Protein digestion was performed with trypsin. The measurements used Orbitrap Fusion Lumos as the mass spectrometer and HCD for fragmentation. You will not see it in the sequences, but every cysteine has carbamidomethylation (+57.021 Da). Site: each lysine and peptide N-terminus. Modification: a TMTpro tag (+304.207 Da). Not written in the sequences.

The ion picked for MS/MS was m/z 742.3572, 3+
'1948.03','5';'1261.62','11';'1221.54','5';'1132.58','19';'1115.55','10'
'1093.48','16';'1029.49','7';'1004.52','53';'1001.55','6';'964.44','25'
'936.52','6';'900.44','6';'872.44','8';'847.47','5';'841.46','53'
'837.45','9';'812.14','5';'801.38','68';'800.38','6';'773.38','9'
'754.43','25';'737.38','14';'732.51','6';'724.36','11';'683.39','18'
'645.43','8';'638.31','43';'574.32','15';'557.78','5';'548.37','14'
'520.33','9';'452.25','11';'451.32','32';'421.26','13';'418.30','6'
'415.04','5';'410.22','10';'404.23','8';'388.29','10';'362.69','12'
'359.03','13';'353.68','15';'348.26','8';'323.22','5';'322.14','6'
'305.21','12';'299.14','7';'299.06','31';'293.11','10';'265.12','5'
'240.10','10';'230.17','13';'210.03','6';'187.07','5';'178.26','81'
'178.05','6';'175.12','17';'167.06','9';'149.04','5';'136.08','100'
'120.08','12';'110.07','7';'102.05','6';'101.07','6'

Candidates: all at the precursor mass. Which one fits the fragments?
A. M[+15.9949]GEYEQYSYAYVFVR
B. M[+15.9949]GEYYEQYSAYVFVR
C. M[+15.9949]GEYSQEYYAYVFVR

Option B.

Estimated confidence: 99%
Assignments: 175.12: y1, 421.26: y3, 520.33: y4, 683.39: y5, 754.43: y6, 841.46: y7, 1004.52: y8, 1132.58: y9, 1261.62: y10, 452.25: b1, 638.31: b3, 801.38: b4, 964.44: b5, 1093.48: b6, 1221.54: b7, 404.23: y3-17, 1115.55: y9-17, 557.78: y9-18^2, 574.32: b3-64, 737.38: b4-64, 900.44: b5-64, 1029.49: b6-64, 773.38: a4, 187.07: internal GE, 265.12: internal EY-28, 293.11: internal EY, 322.14: internal YSA, 101.07: immonium Q, 102.05: immonium E, 120.08: immonium F, 136.08: immonium Y, 305.21: cleaved tag